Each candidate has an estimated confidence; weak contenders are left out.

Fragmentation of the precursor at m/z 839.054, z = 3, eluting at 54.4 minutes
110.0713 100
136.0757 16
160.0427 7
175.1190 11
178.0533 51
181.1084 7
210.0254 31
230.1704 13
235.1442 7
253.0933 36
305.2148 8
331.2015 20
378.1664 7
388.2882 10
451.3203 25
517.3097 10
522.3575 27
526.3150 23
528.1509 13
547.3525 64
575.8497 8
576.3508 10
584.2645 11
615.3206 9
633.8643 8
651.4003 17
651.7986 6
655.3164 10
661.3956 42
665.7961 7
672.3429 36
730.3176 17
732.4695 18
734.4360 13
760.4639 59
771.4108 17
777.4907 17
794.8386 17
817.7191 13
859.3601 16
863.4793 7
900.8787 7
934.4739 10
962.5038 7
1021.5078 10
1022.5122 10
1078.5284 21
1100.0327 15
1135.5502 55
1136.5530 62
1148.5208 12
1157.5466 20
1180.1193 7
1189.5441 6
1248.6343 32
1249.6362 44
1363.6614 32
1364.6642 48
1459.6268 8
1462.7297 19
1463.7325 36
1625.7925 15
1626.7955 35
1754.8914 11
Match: HDC[Carbamidomethyl]DLLREQYEEEM[Oxidation]EAK[TMTpro]
Conf.: firm, 99%
Mods: carbamidomethylation on C3, oxidation on M14 and a TMTpro tag on K17
Formula: C98[13C]7H164N26[15N]2O39S2
Monoisotopic mass: 2514.1327 Da
Bond coverage: 11 of 16
Species: Mus musculus
Precursor neutral mass: 2514.140 Da
Residues whose order the peaks leave open: C3-D4, L5-Q9
Peak annotations:
| m/z | ion |
|---|---|
| 110.0713 | imm. H |
| 253.0933 | b2 |
| 522.3575 | y2 |
| 451.3203 | y1 |
| 1157.5466 | y16-CH4SO^2+ |
| 651.4003 | y3 |
| 794.8386 | b12^2+ |
| 730.3176 | b11^2+ |
| 859.3601 | b13^2+ |
| 136.0757 | imm. Y |
| 734.4360 | y4-CH4SO |
| 817.7191 | parent-CH4SO^3+ |
| 528.1509 | b4 |
| 584.2645 | b9^2+ |
| 305.2148 | whole tag |
| 1459.6268 | b11 |
| 665.7961 | b10^2+ |
| 863.4793 | y5-CH4SO |
| 1189.5441 | y16^2+ |

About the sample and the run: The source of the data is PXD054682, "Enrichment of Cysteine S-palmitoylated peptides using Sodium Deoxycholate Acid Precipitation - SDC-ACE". Organisms in this study: Acyrthosiphon pisum and Mus musculus. Recorded for this sample: material: tissue membrane protein fraction (pooled TMT mix of six tissues); tmt channels: kidney, heart, brain, liver, brown adipose tissue, white adipose tissue (2 replicates each), tissue mixture; extract: SDC-ACE enriched de-palmitoylated peptides; method: TMTpro labelling, high pH RP fractionation, Orbitrap Exploris 480, HCD; fraction: high pH fraction 05. Digestion: trypsin. Fragmentation mode: HCD.